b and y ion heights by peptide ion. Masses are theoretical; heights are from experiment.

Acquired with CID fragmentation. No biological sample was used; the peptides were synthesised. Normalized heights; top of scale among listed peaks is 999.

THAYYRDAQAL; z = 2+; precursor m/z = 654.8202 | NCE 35
[203.139,10] y2
[239.114,330] b2
[310.151,210] b3
[331.198,10] y3
[454.206,20] b7²⁺
[473.214,70] b4
[489.725,30] b8²⁺
[553.754,809] b9²⁺
[589.273,999] b10²⁺
[604.296,200] y10²⁺
[636.278,60] b5
[673.363,80] y6
[792.379,30] b6
[836.426,200] y7
[907.406,60] b7
[978.443,70] b8
[999.489,320] y8
[1070.526,739] y9
[1106.501,40] b9

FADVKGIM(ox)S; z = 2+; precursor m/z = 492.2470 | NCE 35
[219.113,380] b2
[253.085,140] y2
[334.140,180] b3
[366.169,20] y3
[383.194,20] y7²⁺
[418.713,10] y8²⁺
[423.191,100] y4
[433.208,180] b4
[439.726,839] b8²⁺
[551.286,240] y5
[561.303,50] b5
[618.325,20] b6
[650.354,170] y6
[731.409,290] b7
[765.381,999] y7
[836.418,120] y8
[878.444,90] b8

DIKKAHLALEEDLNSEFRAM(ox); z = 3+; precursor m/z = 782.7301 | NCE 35
[237.090,20] y2
[347.206,10] b6²⁺
[357.213,10] b3
[393.191,90] y3
[403.748,40] b7²⁺
[435.692,10] y7²⁺
[439.266,60] b8²⁺
[485.308,50] b4
[495.808,100] b9²⁺
[540.260,250] y4
[549.748,60] y9²⁺
[556.345,30] b5
[560.330,180] b10²⁺
[614.269,50] y10²⁺
[624.851,120] b11²⁺
[669.302,180] y5
[678.790,60] y11²⁺
[682.364,519] b12²⁺
[693.404,120] b6
[735.332,40] y12²⁺
[738.906,999] b13²⁺
[756.334,470] y6
[770.851,30] y13²⁺
[795.928,250] b14²⁺
[806.488,100] b7
[827.393,30] y14²⁺
[839.444,200] b15²⁺
[870.377,430] y7
[877.525,60] b8
[895.923,130] y15²⁺
[903.965,330] b16²⁺
[931.441,40] y16²⁺
[977.499,210] b17²⁺
[983.461,170] y8
[990.609,60] b9
[995.489,70] y17²⁺
[1055.550,250] b18²⁺
[1059.536,50] y18²⁺
[1091.069,210] b19²⁺
[1098.488,100] y9
[1119.652,40] b10
[1227.531,80] y10
[1248.695,20] b11
[1356.574,40] y11
[1363.722,10] b12
[1469.658,20] y12

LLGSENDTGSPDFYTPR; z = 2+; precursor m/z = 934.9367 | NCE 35
[272.172,50] y2
[373.219,190] y3
[500.271,20] b5
[536.283,120] y4
[614.314,30] b6
[683.351,250] y5
[729.341,100] b7
[749.826,10] y13²⁺
[793.342,20] y14²⁺
[798.378,30] y6
[821.853,160] y15²⁺
[830.389,60] b8
[878.395,60] y16²⁺
[887.411,40] b9
[895.431,999] y7
[974.443,130] b10
[982.463,200] y8
[1039.484,410] y9
[1140.532,290] y10
[1186.522,110] b12
[1255.559,140] y11
[1333.591,40] b13
[1369.602,160] y12
[1496.654,110] b14
[1498.645,50] y13
[1585.677,10] y14
[1597.702,70] b15
[1642.698,50] y15

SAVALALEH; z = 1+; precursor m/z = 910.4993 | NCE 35
[285.119,35] y2
[329.182,35] b4
[398.203,302] y3
[442.266,186] b5
[469.241,383] y4
[513.303,720] b6
[582.325,290] y5
[626.387,604] b7
[653.362,430] y6
[752.430,174] y7
[755.430,999] b8
[823.467,35] y8

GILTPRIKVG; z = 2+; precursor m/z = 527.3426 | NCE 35
[171.113,90] b2
[175.108,70] y2
[284.197,160] b3
[303.203,30] y3
[335.224,120] y6²⁺
[376.245,20] b7²⁺
[385.245,529] b4
[416.287,20] y4
[440.292,30] b8²⁺
[442.290,589] y8²⁺
[482.297,20] b5
[489.827,979] b9²⁺
[498.832,70] y9²⁺
[572.388,30] y5
[638.398,30] b6
[669.441,999] y6
[751.482,60] b7
[770.488,519] y7
[879.577,280] b8
[883.572,330] y8

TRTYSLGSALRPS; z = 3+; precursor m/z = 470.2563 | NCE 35
[203.103,380] y2
[236.648,28] y4²⁺
[258.156,113] b2
[272.166,84] y5²⁺
[305.153,56] b5²⁺
[315.682,239] y6²⁺
[344.193,253] y7²⁺
[359.204,450] y3
[361.695,338] b6²⁺
[390.206,225] b7²⁺
[400.735,84] y8²⁺
[433.722,310] b8²⁺
[444.251,56] y9²⁺
[472.288,239] y4
[522.267,98] b4
[525.783,492] y10²⁺
[543.325,352] y5
[576.306,127] y11²⁺
[603.833,999] b11²⁺
[609.299,352] b5
[630.357,169] y6
[652.359,366] b12²⁺
[654.357,56] y12²⁺
[687.378,197] y7
[722.383,661] b6
[779.405,127] b7
[866.437,42] b8
[937.474,28] b9

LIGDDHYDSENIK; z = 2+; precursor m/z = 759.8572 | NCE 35
[227.175,40] b2
[260.197,50] y2
[284.197,10] b3
[374.240,410] y3
[399.224,60] b4
[503.282,70] y4
[514.251,170] b5
[560.749,110] y9²⁺
[573.241,40] b10²⁺
[590.314,300] y5
[618.262,90] y10²⁺
[630.262,110] b11²⁺
[646.773,999] y11²⁺
[651.310,170] b6
[686.804,30] b12²⁺
[703.315,290] y12²⁺
[705.341,210] y6
[814.373,80] b7
[868.405,290] y7
[929.400,290] b8
[1005.464,260] y8
[1016.432,30] b9
[1120.491,120] y9
[1145.475,240] b10
[1235.517,20] y10
[1259.517,120] b11
[1292.539,290] y11
[1372.602,260] b12

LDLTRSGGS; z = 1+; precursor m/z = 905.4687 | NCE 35
[564.274,10] y6
[599.351,50] b5
[677.358,999] y7
[686.383,20] b6
[743.405,20] b7
[800.426,110] b8

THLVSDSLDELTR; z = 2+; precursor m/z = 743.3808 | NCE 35
[239.114,310] b2
[276.167,20] y2
[352.198,589] b3
[389.251,40] y3
[417.222,20] y7²⁺
[451.266,250] b4
[518.293,170] y4
[538.298,60] b5
[633.320,110] y5
[653.325,150] b6
[692.857,170] y12²⁺
[833.436,280] y7
[853.441,50] b8
[948.463,250] y8
[968.468,110] b9
[1035.495,999] y9
[1097.511,50] b10
[1134.564,879] y10
[1210.595,50] b11
[1247.648,879] y11
[1311.643,30] b12

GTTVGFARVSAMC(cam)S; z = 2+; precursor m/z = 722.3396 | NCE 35
[266.081,380] y2
[359.193,80] b4
[397.121,290] y3
[416.214,20] b5
[468.158,300] y4
[514.736,10] y9²⁺
[524.283,40] b11²⁺
[543.247,20] y10²⁺
[555.190,180] y5
[563.282,40] b6
[589.803,110] b12²⁺
[592.781,60] y11²⁺
[634.320,130] b7
[643.305,100] y12²⁺
[654.259,170] y6
[669.818,440] b13²⁺
[693.829,120] y13²⁺
[790.421,280] b8
[810.360,230] y7
[881.397,330] y8
[889.489,519] b9
[976.521,999] b10
[1028.465,170] y9
[1047.558,639] b11
[1085.487,480] y10
[1178.599,839] b12
[1184.555,30] y11

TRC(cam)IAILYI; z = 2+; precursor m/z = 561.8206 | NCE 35
[295.165,270] y2
[408.249,190] y3
[414.742,70] b7²⁺
[418.187,10] b3
[496.273,999] b8²⁺
[511.297,20] y8²⁺
[521.333,70] y4
[531.271,50] b4
[592.370,10] y5
[602.308,50] b5
[715.392,300] b6
[828.476,400] b7
[991.539,70] b8

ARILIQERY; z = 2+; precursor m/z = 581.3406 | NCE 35
[182.081,40] y1
[227.660,50] b4²⁺
[228.146,230] b2
[338.182,579] y2
[341.230,70] b3
[348.232,10] b6²⁺
[354.687,20] y5²⁺
[412.753,20] b7²⁺
[454.314,250] b4
[467.225,120] y3
[490.804,999] b8²⁺
[545.822,130] y8²⁺
[567.398,500] b5
[595.283,350] y4
[695.456,470] b6
[708.367,519] y5
[821.452,470] y6
[824.499,879] b7
[934.536,689] y7